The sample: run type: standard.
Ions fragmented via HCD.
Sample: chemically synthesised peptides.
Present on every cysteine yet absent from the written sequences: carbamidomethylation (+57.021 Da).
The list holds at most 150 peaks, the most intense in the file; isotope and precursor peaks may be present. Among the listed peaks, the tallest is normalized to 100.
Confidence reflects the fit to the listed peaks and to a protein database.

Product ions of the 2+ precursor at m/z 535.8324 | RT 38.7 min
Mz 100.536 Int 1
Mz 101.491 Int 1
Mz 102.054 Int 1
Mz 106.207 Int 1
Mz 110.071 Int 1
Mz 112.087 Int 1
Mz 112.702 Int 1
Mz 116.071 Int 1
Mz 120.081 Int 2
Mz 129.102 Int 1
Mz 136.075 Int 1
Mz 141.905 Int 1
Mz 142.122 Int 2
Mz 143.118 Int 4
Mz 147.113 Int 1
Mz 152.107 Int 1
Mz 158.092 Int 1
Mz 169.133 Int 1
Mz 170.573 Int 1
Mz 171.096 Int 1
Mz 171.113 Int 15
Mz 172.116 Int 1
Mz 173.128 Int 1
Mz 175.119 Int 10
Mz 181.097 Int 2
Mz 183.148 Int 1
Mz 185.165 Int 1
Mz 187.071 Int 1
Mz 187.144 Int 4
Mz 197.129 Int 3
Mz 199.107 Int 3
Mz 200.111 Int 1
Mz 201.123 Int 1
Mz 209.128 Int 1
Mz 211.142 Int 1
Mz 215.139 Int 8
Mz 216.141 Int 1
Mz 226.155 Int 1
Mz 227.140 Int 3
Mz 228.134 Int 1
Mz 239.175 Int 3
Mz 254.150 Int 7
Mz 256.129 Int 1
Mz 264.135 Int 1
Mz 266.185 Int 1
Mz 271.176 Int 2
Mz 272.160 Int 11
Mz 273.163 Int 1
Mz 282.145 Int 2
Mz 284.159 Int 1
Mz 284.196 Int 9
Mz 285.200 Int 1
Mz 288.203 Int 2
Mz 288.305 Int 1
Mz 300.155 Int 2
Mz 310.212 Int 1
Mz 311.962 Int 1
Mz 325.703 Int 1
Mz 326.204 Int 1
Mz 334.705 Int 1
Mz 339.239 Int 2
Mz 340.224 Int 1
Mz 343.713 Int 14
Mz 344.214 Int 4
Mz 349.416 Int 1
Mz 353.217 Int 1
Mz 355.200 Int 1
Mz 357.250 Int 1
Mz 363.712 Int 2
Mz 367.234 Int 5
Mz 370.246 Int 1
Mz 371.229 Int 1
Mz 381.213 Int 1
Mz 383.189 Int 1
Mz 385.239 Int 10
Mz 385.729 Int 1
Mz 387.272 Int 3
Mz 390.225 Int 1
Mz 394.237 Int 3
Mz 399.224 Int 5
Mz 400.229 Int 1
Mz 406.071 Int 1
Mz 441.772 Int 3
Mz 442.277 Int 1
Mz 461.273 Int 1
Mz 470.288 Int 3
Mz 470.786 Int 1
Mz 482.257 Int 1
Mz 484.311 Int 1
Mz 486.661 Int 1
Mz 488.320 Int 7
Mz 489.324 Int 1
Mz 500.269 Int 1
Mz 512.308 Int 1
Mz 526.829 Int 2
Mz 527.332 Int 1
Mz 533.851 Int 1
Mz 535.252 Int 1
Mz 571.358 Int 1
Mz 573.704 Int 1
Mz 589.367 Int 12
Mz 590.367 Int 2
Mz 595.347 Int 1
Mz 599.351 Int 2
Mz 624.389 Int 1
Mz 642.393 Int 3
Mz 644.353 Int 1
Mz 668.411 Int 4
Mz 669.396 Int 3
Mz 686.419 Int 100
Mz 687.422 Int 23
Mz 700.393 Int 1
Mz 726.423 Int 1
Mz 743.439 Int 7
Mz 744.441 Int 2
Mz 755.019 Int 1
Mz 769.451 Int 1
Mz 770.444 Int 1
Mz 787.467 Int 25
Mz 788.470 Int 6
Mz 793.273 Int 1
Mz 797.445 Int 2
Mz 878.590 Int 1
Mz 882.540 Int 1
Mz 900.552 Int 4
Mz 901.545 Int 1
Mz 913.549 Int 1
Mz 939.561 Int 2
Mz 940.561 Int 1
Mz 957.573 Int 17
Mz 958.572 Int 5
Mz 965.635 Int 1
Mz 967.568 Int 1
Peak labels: 175.12 [y(1) +R] | 288.20 [y(2) +I] | 387.27 [y(3) +V] | 488.32 [y(4) +T] | 589.37 [y(5) +T] | 686.42 [y(6) +P] | 343.71 [y(6)^2] | 787.47 [y(7) +T] | 394.24 [y(7)^2] | 900.55 [y(8) +L] | 957.57 [y(9) +G] | 171.11 [b(2) +LG] | 284.20 [b(3) +L] | 158.09 [y(1)-NH3] | 271.18 [y(2)-NH3] | 370.25 [y(3)-NH3] | 571.36 [y(5)-H2O] | 668.41 [y(6)-H2O] | 669.40 [y(6)-NH3] | 334.71 [y(6)-H2O^2] | 769.45 [y(7)-H2O] | 770.44 [y(7)-NH3] | 882.54 [y(8)-H2O] | 441.77 [y(8)-H2O^2] | 939.56 [y(9)-H2O] | 470.29 [y(9)-H2O^2] | 266.19 [b(3)-H2O] | 367.23 [b(4)-H2O] | 143.12 [a(2)] | 526.83 [precursor-H2O^2] | 173.13 [internal TV-CO] | 181.10 [internal TP-H2O] | 187.14 [internal LT-CO] | 197.13 [internal LT-H2O] | 199.11 [internal TP] | 201.12 [internal TV] | 215.14 [internal LT] | 254.15 [internal GLT-H2O] | 272.16 [internal GLT] | 282.15 [internal TPT-H2O] | 300.16 [internal TPT] | 399.22 [internal PTTV] | 512.31 [internal PTTVI] | 112.09 [Imm-R-NH3] | 172.12 [b(2) isotope] | 200.11 [internal TP isotope] | 216.14 [internal LT isotope] | 273.16 [internal GLT isotope] | 285.20 [b(3) isotope] | 344.21 [y(6)^2 isotope] | 400.23 [internal PTTV isotope] | 442.28 [y(8)-H2O^2 isotope] | 470.79 [y(9)-H2O^2 isotope] | 489.32 [y(4) isotope] | 527.33 [precursor-H2O^2 isotope] | 590.37 [y(5) isotope] | 687.42 [y(6) isotope] | 788.47 [y(7) isotope] | 940.56 [y(9)-H2O isotope] | 958.57 [y(9) isotope]
What it could be:
  LGLTPTTVIR [confident]
Mods: none
Theoretical neutral mass: 1069.6495 Da
Precursor mass error: +0.7 ppm
Matched intensity: 82%
Precursor neutral mass: 1069.650 Da